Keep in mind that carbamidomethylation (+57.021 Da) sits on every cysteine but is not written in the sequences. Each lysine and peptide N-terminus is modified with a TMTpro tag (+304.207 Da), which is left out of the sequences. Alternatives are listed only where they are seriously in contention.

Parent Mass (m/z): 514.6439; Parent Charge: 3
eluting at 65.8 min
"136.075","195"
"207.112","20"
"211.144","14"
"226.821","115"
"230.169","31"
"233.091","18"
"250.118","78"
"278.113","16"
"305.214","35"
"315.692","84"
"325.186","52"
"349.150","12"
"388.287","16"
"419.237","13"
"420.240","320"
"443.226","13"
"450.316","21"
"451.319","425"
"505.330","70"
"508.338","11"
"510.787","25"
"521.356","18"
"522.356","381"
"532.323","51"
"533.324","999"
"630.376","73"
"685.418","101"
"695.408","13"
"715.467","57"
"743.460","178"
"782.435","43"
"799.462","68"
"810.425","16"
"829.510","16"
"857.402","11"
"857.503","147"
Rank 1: DLPINYAK
Confidence: 75%
Other candidates: DIPINYAK (20%)
Fragment matches for the leading candidate: 136.075 [imm(Y)], 211.144 [internal-LP], 250.118 [internal-NY-CO], 278.113 [internal-NY], 305.214 [whole tag], 325.186 [internal-PIN], 349.150 [internal-NYA], 420.240 [b1], 451.319 [y1], 505.330 [a2], 522.356 [y2], 533.324 [b2], 630.376 [b3], 685.418 [y3], 715.467 [a4], 743.460 [b4], 782.435 [y4-NH3], 799.462 [y4], 829.510 [a5], 857.503 [b5]

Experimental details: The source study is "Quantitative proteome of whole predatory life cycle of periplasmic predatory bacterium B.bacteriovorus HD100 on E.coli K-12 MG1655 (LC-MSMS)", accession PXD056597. Sample source (organism): Bdellovibrio bacteriovorus HD100. The sample: strain: HD100 and K-12 MG1655; material: cell pellet; genotype: wild type; medium: Ca/HEPES buffer. Protease used: trypsin. Acquired on Orbitrap Fusion Lumos.